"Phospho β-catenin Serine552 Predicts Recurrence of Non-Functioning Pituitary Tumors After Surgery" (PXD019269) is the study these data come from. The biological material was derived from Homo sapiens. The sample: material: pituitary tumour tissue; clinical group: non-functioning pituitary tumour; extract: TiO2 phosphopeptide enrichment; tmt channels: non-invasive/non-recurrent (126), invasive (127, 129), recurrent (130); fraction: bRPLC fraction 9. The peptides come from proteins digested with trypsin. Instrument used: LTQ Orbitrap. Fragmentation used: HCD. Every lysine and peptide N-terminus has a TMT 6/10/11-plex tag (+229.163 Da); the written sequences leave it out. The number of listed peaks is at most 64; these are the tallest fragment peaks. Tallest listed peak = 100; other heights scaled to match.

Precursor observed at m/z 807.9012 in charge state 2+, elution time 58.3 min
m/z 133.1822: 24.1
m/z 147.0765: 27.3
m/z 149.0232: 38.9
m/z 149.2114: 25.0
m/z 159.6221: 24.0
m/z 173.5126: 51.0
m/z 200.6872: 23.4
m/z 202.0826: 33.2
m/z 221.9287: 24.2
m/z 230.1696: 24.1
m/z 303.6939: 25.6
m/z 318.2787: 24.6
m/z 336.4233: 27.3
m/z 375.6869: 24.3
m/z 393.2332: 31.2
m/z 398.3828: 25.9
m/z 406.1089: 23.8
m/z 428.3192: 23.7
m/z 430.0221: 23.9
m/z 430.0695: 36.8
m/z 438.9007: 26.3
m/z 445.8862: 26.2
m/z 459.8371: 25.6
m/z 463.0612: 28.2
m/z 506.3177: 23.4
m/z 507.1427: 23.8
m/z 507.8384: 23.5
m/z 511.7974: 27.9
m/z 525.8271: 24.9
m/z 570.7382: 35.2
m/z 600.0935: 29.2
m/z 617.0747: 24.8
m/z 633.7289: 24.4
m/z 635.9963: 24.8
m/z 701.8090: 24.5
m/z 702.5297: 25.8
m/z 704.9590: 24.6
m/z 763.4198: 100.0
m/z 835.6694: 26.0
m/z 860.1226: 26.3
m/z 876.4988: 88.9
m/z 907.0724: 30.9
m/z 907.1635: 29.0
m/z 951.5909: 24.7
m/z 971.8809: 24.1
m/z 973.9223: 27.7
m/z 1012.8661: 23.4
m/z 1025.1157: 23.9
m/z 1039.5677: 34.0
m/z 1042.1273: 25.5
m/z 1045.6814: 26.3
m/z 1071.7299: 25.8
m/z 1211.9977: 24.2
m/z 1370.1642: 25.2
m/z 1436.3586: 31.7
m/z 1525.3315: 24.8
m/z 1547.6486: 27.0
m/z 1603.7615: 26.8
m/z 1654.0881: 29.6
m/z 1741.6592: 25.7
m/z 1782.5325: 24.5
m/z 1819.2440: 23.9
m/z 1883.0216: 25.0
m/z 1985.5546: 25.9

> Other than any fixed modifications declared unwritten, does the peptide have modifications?
Negative.

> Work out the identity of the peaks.
147.0765 -> y1, 230.1696 -> cleaved tag, 393.2332 -> b1, 506.3177 -> b2, 763.4198 -> b4, 876.4988 -> b5, 1039.5677 -> b6

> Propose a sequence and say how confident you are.
YLQEIYNSNNQ
Probability: 99%

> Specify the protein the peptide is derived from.
Fibrinogen gamma chain (FGG, P02679), residues 135 to 145.

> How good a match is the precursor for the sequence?
With a calculated m/z of 807.9017, the error comes to -0.6 ppm.